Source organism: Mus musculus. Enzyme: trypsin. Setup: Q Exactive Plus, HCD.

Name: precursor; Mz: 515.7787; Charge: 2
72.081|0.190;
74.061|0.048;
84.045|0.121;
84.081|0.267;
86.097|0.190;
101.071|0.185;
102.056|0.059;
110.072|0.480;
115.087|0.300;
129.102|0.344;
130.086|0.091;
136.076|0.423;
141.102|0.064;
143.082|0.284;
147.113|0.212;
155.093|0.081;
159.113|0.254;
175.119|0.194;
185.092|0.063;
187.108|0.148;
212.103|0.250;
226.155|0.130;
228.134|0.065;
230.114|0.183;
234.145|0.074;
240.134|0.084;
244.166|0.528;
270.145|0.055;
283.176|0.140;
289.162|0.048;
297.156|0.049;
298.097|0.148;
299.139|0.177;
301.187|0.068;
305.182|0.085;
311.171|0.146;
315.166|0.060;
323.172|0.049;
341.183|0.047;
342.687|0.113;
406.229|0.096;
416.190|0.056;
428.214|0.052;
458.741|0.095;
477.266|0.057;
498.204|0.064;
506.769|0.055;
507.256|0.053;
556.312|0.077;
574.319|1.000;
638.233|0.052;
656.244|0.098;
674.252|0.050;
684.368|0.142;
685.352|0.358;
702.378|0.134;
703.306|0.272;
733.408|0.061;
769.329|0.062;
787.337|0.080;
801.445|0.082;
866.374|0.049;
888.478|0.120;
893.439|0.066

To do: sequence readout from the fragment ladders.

Precursor record: m/z 515.7787 | charge 2+ | neutral mass 1029.543 Da.

y series read C-terminus first; origin at water plus a proton (19.018):
y1 147.113: +128.095 = K
y2 234.145: +87.032 = S
y3 305.182: +71.037 = A
y4 406.229: +101.047 = T
y5 477.266: +71.037 = A
y6 574.319: +97.053 = P
y7 702.378: +128.059 = Q
y8 801.445: +99.067 = V
y9 888.478: +87.033 = S
Spacing between the final y ion and MH+: 142.07 = a mass that would fit A + A

We read the b series from the N-terminus, starting from a proton (1.007):
b2 143.082: +142.075 = a mass that would fit A + A
b3 230.114: +87.032 = S

Together the steps give [142.075 Da]SVQPATASK, with each open stretch written as its mass.

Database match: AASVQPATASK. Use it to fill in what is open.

AA weighs 142.074, for the gap of 142.075.
Total: 1029.545 Da calculated, 1029.543 Da from the precursor.

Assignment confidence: firm
Matched peaks: 147.11 [y1+]; 234.15 [y2+]; 305.18 [y3+]; 406.23 [y4+]; 477.27 [y5+]; 574.32 [y6+]; 702.38 [y7+]; 801.45 [y8+]; 888.48 [y9+]; 143.08 [b2+]; 230.11 [b3+]; 129.10 [y1-H2O+]; 130.09 [y1-NH3+]; 556.31 [y6-H2O+]; 684.37 [y7-H2O+]; 685.35 [y7-NH3+]; 342.69 [y7-H2O++]; 212.10 [b3-H2O+]; 311.17 [b4-H2O+]; 115.09 [a2+]; 159.11 [SV-CO internal]; 187.11 [SV internal]; 228.13 [VQ internal]; 270.15 [PAT internal]; 297.16 [QPA internal]; 315.17 [SVQ internal]; 341.18 [PATA internal]; 428.21 [PATAS internal]; 72.08 [imm V]; 74.06 [imm T]; 84.05 [imm Q-NH3]; 84.08 [imm K-NH3]; 101.07 [imm Q]